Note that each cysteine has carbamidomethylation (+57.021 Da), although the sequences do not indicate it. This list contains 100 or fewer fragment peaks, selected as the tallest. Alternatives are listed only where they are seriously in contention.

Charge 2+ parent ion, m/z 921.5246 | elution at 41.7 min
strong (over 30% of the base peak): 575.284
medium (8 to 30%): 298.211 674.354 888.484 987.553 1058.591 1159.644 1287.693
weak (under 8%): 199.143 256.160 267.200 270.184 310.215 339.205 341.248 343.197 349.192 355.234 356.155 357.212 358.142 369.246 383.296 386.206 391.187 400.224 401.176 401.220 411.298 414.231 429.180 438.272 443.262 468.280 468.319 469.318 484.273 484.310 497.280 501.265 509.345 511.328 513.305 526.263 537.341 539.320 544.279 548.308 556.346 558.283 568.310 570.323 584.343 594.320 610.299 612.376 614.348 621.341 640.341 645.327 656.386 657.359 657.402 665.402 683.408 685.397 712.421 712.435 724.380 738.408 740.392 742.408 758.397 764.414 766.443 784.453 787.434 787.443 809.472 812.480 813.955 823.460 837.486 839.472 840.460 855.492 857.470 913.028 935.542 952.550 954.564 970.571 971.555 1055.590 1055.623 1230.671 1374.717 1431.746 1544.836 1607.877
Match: VVVIGSGATAVTLVPEMAK, probability 99%
PTMs: none; Mass error: +0.8 ppm; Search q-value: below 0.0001; Protein match: Cyclohexanone monooxygenase (CCNA_02652, A0A0H3CB53); Location: 179-197; Organism: Caulobacter vibrioides; Precursor neutral mass: 1841.035 Da; Order not shown by the fragments: P15-E16, M17-K19
Explained peaks: b2+ at 199.14 | b3+ at 298.21 | int. LVP at 310.22 | int. ATAV at 343.20 | y3+ at 349.19 | int. VIGS at 357.21 | int. PEM at 358.14 | b4+ at 411.30 | int. PEMA at 429.18 | b5+ at 468.32 | b6-H2O+ at 537.34 | y5+ at 575.28 | b7+ at 612.38 | b8-H2O+ at 665.40 | y6+ at 674.35 | b8+ at 683.41 | y16-NH3++ at 764.41 | b9-H2O+ at 766.44 | b9+ at 784.45 | y7+ at 787.44 | y17-NH3++ at 813.96 | b10-H2O+ at 837.49 | b10+ at 855.49 | y8+ at 888.48 | p-NH3++ at 913.03 | b11+ at 954.56 | y9+ at 987.55 | b12+ at 1055.62 | y10+ at 1058.59 | y11+ at 1159.64 | y12+ at 1230.67 | y13+ at 1287.69 | y14+ at 1374.72 | y15+ at 1431.75 | y16+ at 1544.84

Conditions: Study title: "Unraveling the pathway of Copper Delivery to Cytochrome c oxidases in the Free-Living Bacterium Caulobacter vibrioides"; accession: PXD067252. Derived from Caulobacter vibrioides NA1000. Recorded for this sample: strain: NA1000; material: whole cells. The enzyme used for digestion was trypsin. Instrument: timsTOF Pro.